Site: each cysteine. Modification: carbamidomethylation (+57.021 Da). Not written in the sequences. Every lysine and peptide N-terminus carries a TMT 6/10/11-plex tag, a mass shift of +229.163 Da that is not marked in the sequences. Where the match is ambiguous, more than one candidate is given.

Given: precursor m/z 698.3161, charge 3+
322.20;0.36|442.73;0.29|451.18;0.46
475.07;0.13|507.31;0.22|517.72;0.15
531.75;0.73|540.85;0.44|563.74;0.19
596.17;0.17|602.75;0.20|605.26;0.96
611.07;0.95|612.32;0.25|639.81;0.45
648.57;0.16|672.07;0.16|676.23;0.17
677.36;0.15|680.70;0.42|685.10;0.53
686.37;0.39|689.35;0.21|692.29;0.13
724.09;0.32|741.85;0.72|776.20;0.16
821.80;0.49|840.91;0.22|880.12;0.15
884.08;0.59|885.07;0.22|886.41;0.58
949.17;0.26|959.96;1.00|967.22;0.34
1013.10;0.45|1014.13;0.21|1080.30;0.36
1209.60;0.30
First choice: IFDCDSLECLCEFR (prob. 0.99)
Intensity explained: 77%; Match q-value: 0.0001; Species: Mus musculus; Observed mass: 2091.926 Da; Residues the ladder does not order: I1-D5
What each peak is: 322.20 is y2, 442.73 is y6++, 451.18 is y3, 507.31 is y7++, 531.75 is b7-H2O++, 540.85 is b7++, 563.74 is y8++, 596.17 is b8-H2O++, 605.26 is b3 or b8++, 611.07 is y4, 676.23 is b9-H2O++, 685.10 is b9++, 692.29 is precursor-H2O+++, 724.09 is y5, 741.85 is b10++, 821.80 is b11++, 880.12 is b5, 884.08 is y6, 885.07 is y6 iso1, 886.41 is b12++, 949.17 is b6-H2O, 959.96 is b13++, 967.22 is b6, 1013.10 is y7, 1014.13 is y7 iso1, 1080.30 is b7

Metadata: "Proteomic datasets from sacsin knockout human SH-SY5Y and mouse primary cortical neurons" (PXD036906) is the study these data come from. Sample from Mus musculus. The protein sample was treated with trypsin for digestion. How were the ions fragmented? By CID. Fragment m/z values are accurate only to about 0.5.